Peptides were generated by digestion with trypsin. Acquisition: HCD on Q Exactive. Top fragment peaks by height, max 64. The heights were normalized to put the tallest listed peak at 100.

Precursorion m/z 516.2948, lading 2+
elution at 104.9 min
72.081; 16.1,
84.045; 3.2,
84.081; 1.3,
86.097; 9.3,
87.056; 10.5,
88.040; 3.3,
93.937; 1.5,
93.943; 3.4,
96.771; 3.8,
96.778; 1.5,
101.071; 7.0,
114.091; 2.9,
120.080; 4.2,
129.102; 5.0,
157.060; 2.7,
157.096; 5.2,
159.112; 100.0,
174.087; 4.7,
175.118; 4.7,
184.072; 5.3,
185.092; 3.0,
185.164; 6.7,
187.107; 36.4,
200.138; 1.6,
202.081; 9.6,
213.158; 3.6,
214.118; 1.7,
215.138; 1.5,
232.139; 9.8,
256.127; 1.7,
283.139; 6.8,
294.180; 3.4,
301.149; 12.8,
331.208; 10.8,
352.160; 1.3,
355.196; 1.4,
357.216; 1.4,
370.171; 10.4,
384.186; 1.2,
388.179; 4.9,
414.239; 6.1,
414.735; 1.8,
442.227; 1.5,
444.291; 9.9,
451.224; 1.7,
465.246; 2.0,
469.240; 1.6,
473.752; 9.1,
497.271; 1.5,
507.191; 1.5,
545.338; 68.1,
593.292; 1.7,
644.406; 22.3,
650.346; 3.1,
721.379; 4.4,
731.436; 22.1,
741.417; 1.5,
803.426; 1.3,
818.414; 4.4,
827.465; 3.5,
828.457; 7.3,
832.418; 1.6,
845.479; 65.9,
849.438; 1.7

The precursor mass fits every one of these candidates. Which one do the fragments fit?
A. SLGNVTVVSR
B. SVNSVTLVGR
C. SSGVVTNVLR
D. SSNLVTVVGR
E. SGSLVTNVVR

Choose B, SVNSVTLVGR.

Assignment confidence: near certain, 99%
Annotation: 72.08 = Imm-V, 86.10 = Imm-L/I, 87.06 = Imm-N, 129.10 = internal VG-28, 157.10 = internal VG, 159.11 = a2, 174.09 = internal NS-28, 175.12 = y1, 184.07 = internal NS-18, 185.16 = internal LV-28, 187.11 = b2, 202.08 = internal NS, 213.16 = internal LV, 214.12 = internal VN, 215.14 = internal TL, 232.14 = y2, 283.14 = b3-18, 301.15 = b3, 331.21 = y3, 357.22 = y7-18^2, 370.17 = b4-18, 388.18 = b4, 414.24 = y8-18^2, 414.74 = y8-17^2, 444.29 = y4, 469.24 = b5-18, 545.34 = y5, 644.41 = y6, 731.44 = y7, 827.47 = y8-18, 828.46 = y8-17, 845.48 = y8